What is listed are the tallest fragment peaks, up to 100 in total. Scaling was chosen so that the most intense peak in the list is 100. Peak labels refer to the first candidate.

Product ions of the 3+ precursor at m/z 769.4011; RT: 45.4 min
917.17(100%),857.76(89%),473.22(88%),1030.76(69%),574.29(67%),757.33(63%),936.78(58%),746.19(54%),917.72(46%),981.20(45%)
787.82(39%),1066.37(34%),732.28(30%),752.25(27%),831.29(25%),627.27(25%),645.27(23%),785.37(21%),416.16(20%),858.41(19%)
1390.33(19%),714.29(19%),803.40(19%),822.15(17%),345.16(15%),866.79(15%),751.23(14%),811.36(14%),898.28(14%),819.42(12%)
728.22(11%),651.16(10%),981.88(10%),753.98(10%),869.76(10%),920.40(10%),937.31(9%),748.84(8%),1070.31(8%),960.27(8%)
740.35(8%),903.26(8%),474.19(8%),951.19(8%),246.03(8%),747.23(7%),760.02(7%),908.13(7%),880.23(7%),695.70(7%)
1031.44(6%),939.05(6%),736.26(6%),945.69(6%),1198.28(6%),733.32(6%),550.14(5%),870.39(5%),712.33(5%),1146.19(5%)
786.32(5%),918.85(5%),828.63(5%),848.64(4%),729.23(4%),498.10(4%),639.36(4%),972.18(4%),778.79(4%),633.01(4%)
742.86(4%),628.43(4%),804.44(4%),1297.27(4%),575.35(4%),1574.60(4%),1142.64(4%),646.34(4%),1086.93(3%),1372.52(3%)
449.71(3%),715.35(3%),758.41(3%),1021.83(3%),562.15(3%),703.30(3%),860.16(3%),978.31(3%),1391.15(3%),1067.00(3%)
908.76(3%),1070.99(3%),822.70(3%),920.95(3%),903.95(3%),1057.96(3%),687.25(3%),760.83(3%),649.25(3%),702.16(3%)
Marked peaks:
m/z 246.03: y2 +AR
m/z 345.16: y3 +V
m/z 416.16: y4 +A
m/z 473.22: y5 +G
m/z 574.29: y6 +T
m/z 645.27: y7 +A
m/z 732.28: y8 +S
m/z 803.40: y9 +A
m/z 828.63: y17++
m/z 550.14: b5
m/z 651.16: b6 +T
m/z 752.25: b14++
m/z 787.82: b15++ +A
m/z 831.29: b16++ +S
m/z 866.79: b17++ +A
m/z 917.17: b18++ +T
m/z 981.20: b20++ +GA
m/z 1030.76: b21++ +V
m/z 1066.37: b22++ +A
m/z 627.27: y7-H2O
m/z 785.37: y9-H2O
m/z 819.42: y17-H2O++
m/z 920.40: y19-H2O++
m/z 778.79: b15-H2O++
m/z 857.76: b17-H2O++
m/z 936.78: b19-H2O++
m/z 714.29: y8-H2O or y15-H2O++
m/z 474.19: y5 M+1
m/z 575.35: y6 M+1
m/z 628.43: y7-H2O M+1
m/z 646.34: y7 M+1
m/z 733.32: y8 M+1
m/z 804.44: y9 M+1
First choice: LGYDTTLPVSVDEIASATGAVAR, confident, 99%
Modifications: none
Error: +0.6 ppm
Intensity explained: 62%
Protein match: 3-methyl-2-oxobutanoate hydroxymethyltransferase (panB, Q9HPT6)
Organism: Halobacterium salinarum
Stretches of unproven order: L1-T5, L7-I14

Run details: Organisms in this study: Halobacterium salinarum and Homo sapiens. Sample conditions: strain: NRC-1; material: gas vesicle-depleted cell lysate; medium: complex Halobacterium medium with trace metals (CM+). For digestion, trypsin was used. Acquisition details: instrument LTQ Orbitrap, fragmentation CID. The fragment scans are low resolution (about ±0.5 m/z).